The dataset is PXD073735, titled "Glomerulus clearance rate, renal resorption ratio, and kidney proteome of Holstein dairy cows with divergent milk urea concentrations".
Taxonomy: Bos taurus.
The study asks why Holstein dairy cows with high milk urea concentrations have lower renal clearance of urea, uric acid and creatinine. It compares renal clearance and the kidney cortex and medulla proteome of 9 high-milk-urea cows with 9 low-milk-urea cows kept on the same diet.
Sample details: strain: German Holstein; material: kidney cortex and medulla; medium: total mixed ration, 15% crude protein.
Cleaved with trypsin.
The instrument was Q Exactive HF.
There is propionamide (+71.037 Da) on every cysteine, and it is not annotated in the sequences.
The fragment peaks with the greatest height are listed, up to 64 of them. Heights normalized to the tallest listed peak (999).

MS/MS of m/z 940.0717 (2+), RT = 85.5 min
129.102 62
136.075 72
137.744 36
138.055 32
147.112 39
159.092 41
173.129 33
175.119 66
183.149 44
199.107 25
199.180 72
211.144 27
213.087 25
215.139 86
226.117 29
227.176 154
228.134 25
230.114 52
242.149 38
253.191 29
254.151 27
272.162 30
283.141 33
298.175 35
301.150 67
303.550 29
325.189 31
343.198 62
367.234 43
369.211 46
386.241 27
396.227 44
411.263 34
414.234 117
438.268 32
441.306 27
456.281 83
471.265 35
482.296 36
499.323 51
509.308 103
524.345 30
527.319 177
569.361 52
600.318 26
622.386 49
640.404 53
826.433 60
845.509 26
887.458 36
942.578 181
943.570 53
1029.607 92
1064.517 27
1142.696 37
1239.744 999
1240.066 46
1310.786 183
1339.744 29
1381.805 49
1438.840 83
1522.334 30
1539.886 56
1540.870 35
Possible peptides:
#1 LLITGAAPISPPVLTFLR (confident, 99%)
Elemental formula: C90H151N21O22; Calculated monoisotopic mass: 1878.1343 Da; Precursor error: -2.9 ppm; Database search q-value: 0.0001; Protein match: Long-chain-fatty-acid--CoA ligase (ACSL5, A0AAA9U1A1); Protein positions: 448-465; Protein's organism: Bos taurus; Neutral mass: 1878.129 Da; Residues the ladder does not order: P11-L17
Peak identities:
129.102 62 none
136.075 72 none
137.744 36 none
138.055 32 none
147.112 39 none
159.092 41 none
173.129 33 none
175.119 66 y1
183.149 44 int(PI-CO)
199.107 25 none
199.180 72 a2
211.144 27 int(PI)
213.087 25 none
215.139 86 int(IT)
226.117 29 none
227.176 154 b2
228.134 25 none
230.114 52 int(TGA)
242.149 38 none
253.191 29 none
254.151 27 int(ITG-H2O)
272.162 30 int(ITG)
283.141 33 none
298.175 35 int(PIS)
301.150 67 int(TGAA)
303.550 29 none
325.189 31 none
343.198 62 int(ITGA)
367.234 43 none
369.211 46 int(APIS)
386.241 27 none
396.227 44 none
411.263 34 int(PVLT)
414.234 117 none
438.268 32 none
441.306 27 b4
456.281 83 none
471.265 35 none
482.296 36 none
499.323 51 none
509.308 103 none
524.345 30 none
527.319 177 none
569.361 52 b6
600.318 26 none
622.386 49 b7-H2O
640.404 53 b7
826.433 60 none
845.509 26 none
887.458 36 none
942.578 181 y8
943.570 53 none
1029.607 92 y9
1064.517 27 none
1142.696 37 y10
1239.744 999 y11
1240.066 46 none
1310.786 183 y12
1339.744 29 none
1381.805 49 y13
1438.840 83 y14
1522.334 30 none
1539.886 56 y15
1540.870 35 none